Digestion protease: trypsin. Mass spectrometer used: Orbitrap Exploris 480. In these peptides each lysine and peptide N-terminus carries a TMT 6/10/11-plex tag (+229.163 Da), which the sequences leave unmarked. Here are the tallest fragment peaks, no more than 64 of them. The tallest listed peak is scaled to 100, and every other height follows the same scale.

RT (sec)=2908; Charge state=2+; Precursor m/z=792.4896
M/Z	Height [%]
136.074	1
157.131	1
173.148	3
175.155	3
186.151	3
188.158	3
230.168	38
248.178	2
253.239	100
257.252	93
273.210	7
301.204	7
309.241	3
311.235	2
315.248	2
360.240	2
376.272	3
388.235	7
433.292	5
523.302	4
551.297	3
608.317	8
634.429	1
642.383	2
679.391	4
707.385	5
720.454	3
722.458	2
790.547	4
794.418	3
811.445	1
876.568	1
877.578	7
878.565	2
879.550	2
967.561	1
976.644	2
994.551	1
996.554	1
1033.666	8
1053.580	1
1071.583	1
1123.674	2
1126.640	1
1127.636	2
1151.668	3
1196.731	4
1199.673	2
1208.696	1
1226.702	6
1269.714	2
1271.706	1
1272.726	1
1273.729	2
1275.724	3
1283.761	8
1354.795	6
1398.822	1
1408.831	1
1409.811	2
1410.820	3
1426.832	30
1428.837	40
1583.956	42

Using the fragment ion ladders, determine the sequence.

Precursor m/z 792.4896, charge 2+, neutral mass 1582.965 Da.

The y series is read from the C-terminus and starts from water plus a proton (19.018):
y1 376.272: +357.254 = K(+229.16)
y2 433.292: +57.020 = G
y3 790.547: +357.255 = K(+229.16)
y4 877.578: +87.031 = S
y5 976.644: +99.066 = V
y6 1033.666: +57.022 = G
y7 1196.731: +163.065 = Y
y8 1283.761: +87.030 = S
Last y ion to MH+: 300.21 = A with the terminal +229.16

b series, read from the N-terminus, beginning at a proton (1.007):
b1 301.204: +300.197 = A with the terminal +229.16
b2 388.235: +87.031 = S
b3 551.297: +163.062 = Y
b4 608.317: +57.020 = G
b5 707.385: +99.068 = V
b6 794.418: +87.033 = S
b7 1151.668: +357.250 = K(+229.16)
b8 1208.696: +57.028 = G
Last b ion to whole peptide (MH+, less water): 357.27 = K(+229.16)

Peptide: ASYGVSKGK | calculated mass: 1582.965 Da.

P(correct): 0.99
Assignments:
136.074 → imm(Y)
230.168 → intact tag
273.210 → a1
301.204 → b1
360.240 → a2
376.272 → y1
388.235 → b2
433.292 → y2
523.302 → a3
551.297 → b3
608.317 → b4
642.383 → y8++
679.391 → a5
707.385 → b5
790.547 → y3
794.418 → b6
877.578 → y4
976.644 → y5
1033.666 → y6
1123.674 → a7
1151.668 → b7
1196.731 → y7
1208.696 → b8
1283.761 → y8
1583.956 → precursor